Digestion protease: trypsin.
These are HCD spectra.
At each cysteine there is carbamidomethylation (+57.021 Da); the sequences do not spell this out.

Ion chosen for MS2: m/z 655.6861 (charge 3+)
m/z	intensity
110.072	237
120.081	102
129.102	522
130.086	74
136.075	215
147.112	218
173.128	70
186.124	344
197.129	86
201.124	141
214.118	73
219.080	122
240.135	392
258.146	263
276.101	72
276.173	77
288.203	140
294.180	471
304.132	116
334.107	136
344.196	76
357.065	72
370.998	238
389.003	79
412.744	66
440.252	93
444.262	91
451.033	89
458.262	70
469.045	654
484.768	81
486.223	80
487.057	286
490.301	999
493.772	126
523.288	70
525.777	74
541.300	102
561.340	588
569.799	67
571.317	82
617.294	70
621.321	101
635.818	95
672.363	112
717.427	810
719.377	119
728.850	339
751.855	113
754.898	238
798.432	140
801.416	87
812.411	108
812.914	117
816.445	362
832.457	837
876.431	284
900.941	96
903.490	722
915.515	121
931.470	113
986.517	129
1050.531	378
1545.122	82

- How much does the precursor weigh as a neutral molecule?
  A neutral mass of 1964.036 Da follows from (m/z − 1.00728) × 3.

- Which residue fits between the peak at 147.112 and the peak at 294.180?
  gap=147.068; residue=phenylalanine (F); residue mass=147.068

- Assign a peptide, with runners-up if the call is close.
  #1 EKTVTSLGVM[Oxidation]ADGVAPVFK, probability 0.99

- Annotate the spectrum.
  imm(F) 120.08; y1-H2O 129.10; y1-NH3 130.09; y1 147.11; internal TV-CO 173.13; y3^2+ 197.13; internal TV 201.12; internal M[Oxidation]A 219.08; b2-H2O 240.14; b2 258.15; y2-H2O 276.17; y2 294.18; internal GVM[Oxidation] 304.13; internal M[Oxidation]AD 334.11; internal PVF 344.20; b4-H2O 440.25; b4 458.26; y4 490.30; y10-CH4SO^2+ 493.77; y10^2+ 525.78; b5-H2O 541.30; y5 561.34; y7 717.43; b8-H2O 798.43; b8 816.45; y8 832.46; y9 903.49; b9 915.52; y10 1050.53